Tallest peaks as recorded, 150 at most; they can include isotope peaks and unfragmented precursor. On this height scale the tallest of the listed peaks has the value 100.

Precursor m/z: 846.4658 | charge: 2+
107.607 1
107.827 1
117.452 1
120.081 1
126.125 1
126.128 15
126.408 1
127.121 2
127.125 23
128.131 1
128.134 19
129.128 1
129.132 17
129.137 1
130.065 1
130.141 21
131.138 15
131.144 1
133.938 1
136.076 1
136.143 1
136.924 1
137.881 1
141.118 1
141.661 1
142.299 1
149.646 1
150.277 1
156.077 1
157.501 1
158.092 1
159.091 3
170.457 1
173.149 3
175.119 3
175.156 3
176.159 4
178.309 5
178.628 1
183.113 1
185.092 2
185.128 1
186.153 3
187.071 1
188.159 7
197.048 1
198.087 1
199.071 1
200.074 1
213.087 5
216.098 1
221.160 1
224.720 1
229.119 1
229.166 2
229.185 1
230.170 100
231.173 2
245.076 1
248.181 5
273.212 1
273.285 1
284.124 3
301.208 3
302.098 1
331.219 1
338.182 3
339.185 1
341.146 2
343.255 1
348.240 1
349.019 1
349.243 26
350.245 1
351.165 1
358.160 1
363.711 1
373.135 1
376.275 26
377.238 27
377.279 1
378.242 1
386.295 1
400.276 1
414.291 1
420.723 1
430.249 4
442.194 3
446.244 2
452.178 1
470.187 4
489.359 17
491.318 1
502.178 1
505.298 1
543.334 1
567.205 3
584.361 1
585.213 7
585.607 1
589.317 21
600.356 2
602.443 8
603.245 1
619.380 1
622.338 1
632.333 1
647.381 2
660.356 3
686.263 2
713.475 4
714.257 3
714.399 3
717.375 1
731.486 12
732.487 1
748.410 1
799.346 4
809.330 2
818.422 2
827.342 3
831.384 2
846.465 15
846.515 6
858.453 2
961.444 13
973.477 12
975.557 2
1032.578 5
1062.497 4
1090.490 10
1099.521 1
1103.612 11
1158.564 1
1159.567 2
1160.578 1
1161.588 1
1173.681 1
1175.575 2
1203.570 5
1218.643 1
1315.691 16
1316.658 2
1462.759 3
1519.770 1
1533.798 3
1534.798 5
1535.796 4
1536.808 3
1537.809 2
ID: [+229.1629]-FPDAGEDELLK[+229.1629]
Estimated confidence: 0.99
Modified residues: a TMT 6/10/11-plex tag on the N-terminus and a TMT 6/10/11-plex tag on K11
Chemical formula: C71[13C]8H124N14[15N]2O24
Precursor error: -0.8 ppm
Share of listed intensity explained: 73%
Bonds covered: 9 of 10
Protein match: Ras GTPase-activating-like protein IQGAP1 (Iqgap1, Q9JKF1)
Residues: 1175-1185
Species: Mus musculus
Measured neutral mass: 1690.917 Da
Residues the ladder does not order: E6-D7
Ions assigned: 120.081 [immonium F] | 126.125 [reporter ion] | 126.128 [reporter ion] | 127.121 [reporter ion] | 127.125 [reporter ion] | 128.131 [reporter ion] | 128.134 [reporter ion] | 129.128 [reporter ion] | 129.132 [reporter ion] | 129.137 [reporter ion] | 130.141 [reporter ion] | 131.138 [reporter ion] | 131.144 [reporter ion] | 185.092 [PD-CO internal] | 187.071 [DA internal] | 213.087 [PD internal] | 230.170 [intact tag] | 231.173 [intact tag isotope] | 245.076 [ED internal] | 284.124 [PDA internal] | 302.098 [GED internal] | 341.146 [PDAG internal] | 349.243 [a(1)] | 350.245 [a(1) isotope] | 358.160 [DEL internal] | 373.135 [DAGE internal] | 376.275 [y(1)] | 377.238 [b(1)] | 377.279 [y(1) isotope] | 378.242 [b(1) isotope] | 470.187 [PDAGE internal] | 489.359 [y(2)] | 585.213 [PDAGED internal] | 589.317 [b(3)] | 602.443 [y(3)] | 660.356 [b(4)] | 713.475 [y(4)-H2O] | 717.375 [b(5)] | 731.486 [y(4)] | 732.487 [y(4) isotope] | 846.465 [p++] | 961.444 [b(7)] | 975.557 [y(6)] | 1032.578 [y(7)] | 1062.497 [a(8)] | 1090.490 [b(8)] | 1103.612 [y(8)] | 1175.575 [a(9)] | 1203.570 [b(9)] | 1218.643 [y(9)] | 1315.691 [y(10)] | 1316.658 [b(10)]

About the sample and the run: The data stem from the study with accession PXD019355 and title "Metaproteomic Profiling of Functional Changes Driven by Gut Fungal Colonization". Source organism: Mus musculus. Conditions of this sample: material: jejunal tissue. The protease here was trypsin. Instrument used: Orbitrap Fusion Lumos. Fragmentation used: HCD.